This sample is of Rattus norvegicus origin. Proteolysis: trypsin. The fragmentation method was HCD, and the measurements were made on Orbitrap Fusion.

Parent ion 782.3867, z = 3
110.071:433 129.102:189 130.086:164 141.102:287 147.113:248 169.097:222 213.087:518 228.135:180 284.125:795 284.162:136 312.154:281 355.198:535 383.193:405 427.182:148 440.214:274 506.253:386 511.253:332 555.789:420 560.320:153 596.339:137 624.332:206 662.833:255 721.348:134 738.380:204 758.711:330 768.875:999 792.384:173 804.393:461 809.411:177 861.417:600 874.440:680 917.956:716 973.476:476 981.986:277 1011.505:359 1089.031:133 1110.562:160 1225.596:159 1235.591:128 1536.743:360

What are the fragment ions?
y1 at 147.113, y4 at 560.320, y7 at 874.440, y8 at 1011.505, y8(2+) at 506.253, y9 at 1110.562, y9(2+) at 555.789, y10 at 1225.596, y11(2+) at 662.833, y13 at 1536.743, y13(2+) at 768.875, y14(2+) at 804.393, y15(2+) at 861.417, y16(2+) at 917.956, y17(2+) at 981.986, y19(2+) at 1089.031, y20(3+) at 758.711, b2 at 169.097, b3 at 284.125, b4 at 383.193, b5 at 511.253, b6 at 624.332, b7 at 738.380, b8 at 809.411, b12 at 1235.591, y1-18 at 129.102, y1-17 at 130.086, y17-17(2+) at 973.476, b7-17 at 721.348, b8-17 at 792.384, a2 at 141.102, a4 at 355.198, a6 at 596.339, int PD at 213.087, int VQ at 228.135, int PDV at 312.154, int PDVD at 427.182, int PDVQ at 440.214, immonium H at 110.071

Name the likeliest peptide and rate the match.
#1 APDVQLNAPDVDVHGQEWNLK (high)